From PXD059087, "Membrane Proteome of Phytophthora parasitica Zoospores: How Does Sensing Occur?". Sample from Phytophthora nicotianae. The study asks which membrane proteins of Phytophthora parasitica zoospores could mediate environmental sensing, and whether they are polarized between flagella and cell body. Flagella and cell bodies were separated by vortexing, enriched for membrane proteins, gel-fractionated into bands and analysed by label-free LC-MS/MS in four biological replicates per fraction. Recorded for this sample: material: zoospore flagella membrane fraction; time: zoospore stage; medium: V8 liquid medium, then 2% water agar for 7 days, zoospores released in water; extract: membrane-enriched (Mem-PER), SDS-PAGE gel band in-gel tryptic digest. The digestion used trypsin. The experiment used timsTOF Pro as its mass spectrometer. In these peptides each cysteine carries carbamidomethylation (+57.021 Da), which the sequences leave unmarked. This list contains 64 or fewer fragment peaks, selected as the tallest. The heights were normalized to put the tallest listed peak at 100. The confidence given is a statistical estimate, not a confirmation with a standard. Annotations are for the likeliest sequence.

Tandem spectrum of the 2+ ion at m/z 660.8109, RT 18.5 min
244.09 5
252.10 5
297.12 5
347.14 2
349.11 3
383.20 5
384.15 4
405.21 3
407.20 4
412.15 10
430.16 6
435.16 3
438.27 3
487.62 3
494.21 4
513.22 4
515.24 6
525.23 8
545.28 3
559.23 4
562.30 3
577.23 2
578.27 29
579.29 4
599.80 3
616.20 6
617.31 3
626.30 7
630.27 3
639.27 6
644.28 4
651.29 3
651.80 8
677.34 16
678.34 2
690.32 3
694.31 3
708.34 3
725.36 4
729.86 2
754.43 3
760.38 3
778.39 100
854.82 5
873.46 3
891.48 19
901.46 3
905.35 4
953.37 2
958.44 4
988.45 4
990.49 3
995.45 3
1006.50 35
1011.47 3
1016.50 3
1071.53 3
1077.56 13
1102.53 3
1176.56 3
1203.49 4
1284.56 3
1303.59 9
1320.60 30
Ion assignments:
* 578.27 = y5
* 677.34 = y6
* 778.39 = y7
* 891.48 = y8
* 1006.50 = y9
* 1077.56 = y10
* 244.09 = b2
* 430.16 = b4
* 644.28 = b6
* 988.45 = b9
* 760.38 = y7-H2O
* 873.46 = y8-H2O
* 297.12 = b3-H2O
* 412.15 = b4-H2O
* 525.23 = b5-H2O
* 725.36 = b7-H2O
* 347.14 = internal NMT
Sequences that fit:
  ENADITVNMTGR - strong, 90%
Molecular formula: C52H89N17O21S
Mass error: -5.1 ppm
Matched intensity: 57%
Bond coverage: 7 of 11
Neutral mass: 1319.607 Da
Stretches of unproven order: E1-N2, N8-M9, T10-R12